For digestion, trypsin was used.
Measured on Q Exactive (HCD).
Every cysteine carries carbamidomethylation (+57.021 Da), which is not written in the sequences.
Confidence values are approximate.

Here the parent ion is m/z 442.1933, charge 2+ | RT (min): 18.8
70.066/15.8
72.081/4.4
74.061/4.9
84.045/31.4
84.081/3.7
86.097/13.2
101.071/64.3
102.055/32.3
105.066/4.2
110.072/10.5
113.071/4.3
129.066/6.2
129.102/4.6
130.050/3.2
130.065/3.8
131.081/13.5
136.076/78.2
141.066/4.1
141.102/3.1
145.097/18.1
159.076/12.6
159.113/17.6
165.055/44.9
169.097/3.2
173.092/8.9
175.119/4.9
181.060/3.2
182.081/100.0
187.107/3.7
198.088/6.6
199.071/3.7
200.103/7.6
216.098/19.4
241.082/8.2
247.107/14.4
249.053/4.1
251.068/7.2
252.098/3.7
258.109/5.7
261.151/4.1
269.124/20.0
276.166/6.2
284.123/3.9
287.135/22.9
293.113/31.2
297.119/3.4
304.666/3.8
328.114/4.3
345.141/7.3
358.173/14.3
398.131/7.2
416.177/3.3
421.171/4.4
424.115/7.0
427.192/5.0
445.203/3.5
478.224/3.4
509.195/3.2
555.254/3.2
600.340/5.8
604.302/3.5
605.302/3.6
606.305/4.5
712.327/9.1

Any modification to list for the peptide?
No, none.

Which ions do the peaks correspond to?
182.081 is y1; 136.076 is imm(Y); 101.071 is imm(Q); 102.055 is imm(E); 84.045 is imm(E-18); 293.113 is y2-18; 287.135 is b3; 269.124 is b3-18; 358.173 is b4; 131.081 is a2; 159.076 is b2; 345.141 is internal SQE; 427.192 is b5-18; 421.171 is y3-18; 141.066 is b2-18; 445.203 is b5; 416.177 is internal ASQE; 555.254 is b6-18

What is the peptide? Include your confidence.
ASQASQEY (prob. 0.99)

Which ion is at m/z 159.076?
For m/z 159.076, the assignment is b2: the first 2 residues (AS), charge 1+.

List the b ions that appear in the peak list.
b2, b3, b4 and b5.